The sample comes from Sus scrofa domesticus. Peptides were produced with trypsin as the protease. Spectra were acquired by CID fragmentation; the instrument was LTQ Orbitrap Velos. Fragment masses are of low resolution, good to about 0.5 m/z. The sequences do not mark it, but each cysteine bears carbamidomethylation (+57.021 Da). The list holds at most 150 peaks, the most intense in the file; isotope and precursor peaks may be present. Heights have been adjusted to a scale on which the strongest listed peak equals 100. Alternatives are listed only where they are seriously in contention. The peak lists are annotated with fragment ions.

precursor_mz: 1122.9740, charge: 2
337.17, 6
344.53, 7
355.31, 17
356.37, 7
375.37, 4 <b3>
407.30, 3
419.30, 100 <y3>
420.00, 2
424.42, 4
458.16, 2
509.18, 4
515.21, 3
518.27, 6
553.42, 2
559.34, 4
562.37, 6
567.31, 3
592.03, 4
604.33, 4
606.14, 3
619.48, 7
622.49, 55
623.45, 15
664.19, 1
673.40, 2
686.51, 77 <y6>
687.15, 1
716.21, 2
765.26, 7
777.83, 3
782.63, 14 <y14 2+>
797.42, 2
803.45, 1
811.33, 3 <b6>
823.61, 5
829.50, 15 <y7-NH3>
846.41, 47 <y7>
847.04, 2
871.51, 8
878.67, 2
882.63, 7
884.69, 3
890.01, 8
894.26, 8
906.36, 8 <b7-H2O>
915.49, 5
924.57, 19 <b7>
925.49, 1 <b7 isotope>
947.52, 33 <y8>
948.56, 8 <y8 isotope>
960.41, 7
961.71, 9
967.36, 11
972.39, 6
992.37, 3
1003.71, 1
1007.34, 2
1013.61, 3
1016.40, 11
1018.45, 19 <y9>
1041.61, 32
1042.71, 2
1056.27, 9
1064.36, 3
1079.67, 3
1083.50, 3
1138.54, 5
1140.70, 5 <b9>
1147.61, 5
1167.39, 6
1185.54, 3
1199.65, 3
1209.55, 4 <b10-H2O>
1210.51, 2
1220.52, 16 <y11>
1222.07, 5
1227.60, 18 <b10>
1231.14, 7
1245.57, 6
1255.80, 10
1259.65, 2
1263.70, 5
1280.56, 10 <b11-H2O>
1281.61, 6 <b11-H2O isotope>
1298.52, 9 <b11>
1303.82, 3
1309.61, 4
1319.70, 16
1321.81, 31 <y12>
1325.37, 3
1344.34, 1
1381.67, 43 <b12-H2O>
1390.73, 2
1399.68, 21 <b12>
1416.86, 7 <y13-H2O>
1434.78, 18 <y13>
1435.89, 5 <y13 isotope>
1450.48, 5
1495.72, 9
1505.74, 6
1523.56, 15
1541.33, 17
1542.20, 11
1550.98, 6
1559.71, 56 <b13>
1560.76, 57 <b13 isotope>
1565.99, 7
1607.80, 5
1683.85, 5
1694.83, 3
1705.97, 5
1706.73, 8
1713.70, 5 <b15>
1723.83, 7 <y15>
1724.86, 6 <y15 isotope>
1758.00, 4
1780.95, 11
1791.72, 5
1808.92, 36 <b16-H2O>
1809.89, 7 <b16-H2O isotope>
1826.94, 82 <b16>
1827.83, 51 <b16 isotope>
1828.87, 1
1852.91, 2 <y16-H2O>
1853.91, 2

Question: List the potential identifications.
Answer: DCVFCELTDSATCPGIPM[+15.9949]R
Conf.: near certain, 99%
Other candidates: -

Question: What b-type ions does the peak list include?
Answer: b3, b6, b7, b9, b10, b11, b12, b13, b15 and b16.